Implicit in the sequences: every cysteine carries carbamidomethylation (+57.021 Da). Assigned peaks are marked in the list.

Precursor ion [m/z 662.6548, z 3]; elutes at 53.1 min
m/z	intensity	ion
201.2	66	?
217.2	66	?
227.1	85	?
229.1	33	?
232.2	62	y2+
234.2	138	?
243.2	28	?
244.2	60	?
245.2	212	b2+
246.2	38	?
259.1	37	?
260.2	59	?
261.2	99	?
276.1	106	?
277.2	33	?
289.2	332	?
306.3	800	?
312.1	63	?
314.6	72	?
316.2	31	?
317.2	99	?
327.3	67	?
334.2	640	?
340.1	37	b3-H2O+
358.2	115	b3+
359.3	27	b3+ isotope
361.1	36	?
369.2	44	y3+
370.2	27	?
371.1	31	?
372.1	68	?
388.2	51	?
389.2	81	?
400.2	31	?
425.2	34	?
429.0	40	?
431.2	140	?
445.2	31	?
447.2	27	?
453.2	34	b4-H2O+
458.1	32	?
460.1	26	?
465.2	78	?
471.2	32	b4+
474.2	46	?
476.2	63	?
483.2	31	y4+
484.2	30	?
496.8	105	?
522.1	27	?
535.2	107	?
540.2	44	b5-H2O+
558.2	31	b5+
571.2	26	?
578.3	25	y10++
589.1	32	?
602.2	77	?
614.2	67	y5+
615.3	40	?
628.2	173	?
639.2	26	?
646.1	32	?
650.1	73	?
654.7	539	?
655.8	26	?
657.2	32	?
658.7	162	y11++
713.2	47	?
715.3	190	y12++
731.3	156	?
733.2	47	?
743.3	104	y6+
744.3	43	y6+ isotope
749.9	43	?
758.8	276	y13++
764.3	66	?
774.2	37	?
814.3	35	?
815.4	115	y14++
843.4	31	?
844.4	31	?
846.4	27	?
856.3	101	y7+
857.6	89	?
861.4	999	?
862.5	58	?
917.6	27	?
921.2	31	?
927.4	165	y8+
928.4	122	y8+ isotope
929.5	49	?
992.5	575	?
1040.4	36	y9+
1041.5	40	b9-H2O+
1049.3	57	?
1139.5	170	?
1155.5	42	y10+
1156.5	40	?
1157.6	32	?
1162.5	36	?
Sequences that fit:
#1 EDIISLCDIALEMNHGR (secure, 99%)
Error: +4.0 ppm; Protein's organism: Bacillus subtilis; Residues the ladder does not order: E1-D2, G16-R17

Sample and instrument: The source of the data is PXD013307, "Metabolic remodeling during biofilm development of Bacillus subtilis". The sample was sourced from Bacillus subtilis subsp. subtilis NCIB 3610 = ATCC 6051 = DSM 10. Sample conditions: strain: NCIB 3610; material: pellicle biofilm cells; time: 32 h. Digestion was done with trypsin. Fragmentation mode: HCD. Low-resolution MS/MS; allow 0.5 m/z on fragment masses.